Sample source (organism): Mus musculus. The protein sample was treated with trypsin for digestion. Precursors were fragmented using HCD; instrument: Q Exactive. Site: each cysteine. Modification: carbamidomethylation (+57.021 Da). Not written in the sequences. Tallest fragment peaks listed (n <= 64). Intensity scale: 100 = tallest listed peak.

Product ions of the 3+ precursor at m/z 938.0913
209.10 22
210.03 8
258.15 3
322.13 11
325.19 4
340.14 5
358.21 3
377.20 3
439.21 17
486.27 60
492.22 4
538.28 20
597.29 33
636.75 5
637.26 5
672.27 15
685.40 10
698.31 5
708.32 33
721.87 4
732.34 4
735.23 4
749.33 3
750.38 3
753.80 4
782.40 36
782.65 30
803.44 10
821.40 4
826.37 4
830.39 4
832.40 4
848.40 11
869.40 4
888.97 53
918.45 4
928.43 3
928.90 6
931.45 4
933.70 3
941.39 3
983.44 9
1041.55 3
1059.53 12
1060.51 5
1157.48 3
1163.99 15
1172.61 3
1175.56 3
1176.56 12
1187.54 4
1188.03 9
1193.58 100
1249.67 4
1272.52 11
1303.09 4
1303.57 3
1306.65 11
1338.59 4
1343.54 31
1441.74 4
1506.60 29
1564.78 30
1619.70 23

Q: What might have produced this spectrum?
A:
- HAMVVCQDTDDAYIPLNHMDPNQK, probability 0.99

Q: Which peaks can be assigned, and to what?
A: 209.10 b2+, 258.15 y2-NH3+, 322.13 b3-H2O+, 325.19 PLN internal, 340.14 b3+, 439.21 b4+, 486.27 y4+, 492.22 y8++, 538.28 b5+, 597.29 y10++, 636.75 b11++, 672.27 b12++, 698.31 b6+, 708.32 PLNHMD internal, 732.34 y6+, 753.80 b13++, 826.37 b7+, 869.40 y7+, 941.39 b8+, 983.44 y8+, 1157.48 b10+, 1163.99 b20++, 1175.56 y10-H2O+, 1176.56 y10-NH3+, 1187.54 y20++, 1193.58 y10+, 1272.52 b11+, 1306.65 y11+, 1343.54 b12+, 1506.60 b13+, 1619.70 b14+

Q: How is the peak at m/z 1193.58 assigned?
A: Ion y10+ is the peak at m/z 1193.58: the last 10 residues (PLNHMDPNQK), charge 1+.

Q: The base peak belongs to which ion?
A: That's y10+ at m/z 1193.58, in other words the last 10 residues (PLNHMDPNQK), charge 1+.

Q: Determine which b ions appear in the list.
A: b2, b3, b4, b5, b6, b7, b8, b10, b11, b12, b13, b14 and b20.

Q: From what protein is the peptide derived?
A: 2-oxoadipate dehydrogenase complex component E1 (Dhtkd1, A2ATU0), residues 606 to 629.